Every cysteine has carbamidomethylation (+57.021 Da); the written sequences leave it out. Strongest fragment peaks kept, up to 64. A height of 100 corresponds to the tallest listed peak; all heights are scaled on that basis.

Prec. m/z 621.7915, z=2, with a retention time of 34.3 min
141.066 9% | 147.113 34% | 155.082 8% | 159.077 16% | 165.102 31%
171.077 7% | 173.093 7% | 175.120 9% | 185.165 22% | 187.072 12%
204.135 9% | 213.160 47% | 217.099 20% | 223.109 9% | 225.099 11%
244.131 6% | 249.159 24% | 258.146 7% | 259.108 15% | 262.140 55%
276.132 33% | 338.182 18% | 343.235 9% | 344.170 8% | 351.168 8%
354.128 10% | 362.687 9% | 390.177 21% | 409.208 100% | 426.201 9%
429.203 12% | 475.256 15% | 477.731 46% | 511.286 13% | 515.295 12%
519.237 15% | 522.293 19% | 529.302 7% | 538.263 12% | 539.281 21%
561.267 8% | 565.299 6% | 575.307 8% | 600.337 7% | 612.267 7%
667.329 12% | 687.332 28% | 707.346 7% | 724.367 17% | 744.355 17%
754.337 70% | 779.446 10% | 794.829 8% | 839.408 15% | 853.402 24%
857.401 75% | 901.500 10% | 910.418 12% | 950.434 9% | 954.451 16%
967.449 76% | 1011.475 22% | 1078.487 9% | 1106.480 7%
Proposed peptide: FQNVSEAEYR (99%)
Modifications: none
Elemental formula: C54H79N15O19
Mass error: +0.6 ppm
Intensity explained: 23%
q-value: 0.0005
Source protein: E3 ubiquitin-protein ligase RNF213 (LOC509283, A0A3Q1LV49)
Protein positions: 4822-4831
Stretches of unproven order: F1-Q2, S5-E6, A7-E8
What each peak is: 175.120: y1, 259.108: b2-NH3, 276.132: b2, 338.182: y2, 390.177: b3, 538.263: y4, 754.337: y6, 853.402: y7, 967.449: y8, 1078.487: y9-NH3

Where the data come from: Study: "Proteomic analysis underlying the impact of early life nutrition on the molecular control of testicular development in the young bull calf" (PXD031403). Species of origin: Bos taurus. Digested with trypsin. The instrument in this experiment was Q Exactive; ions were fragmented by HCD.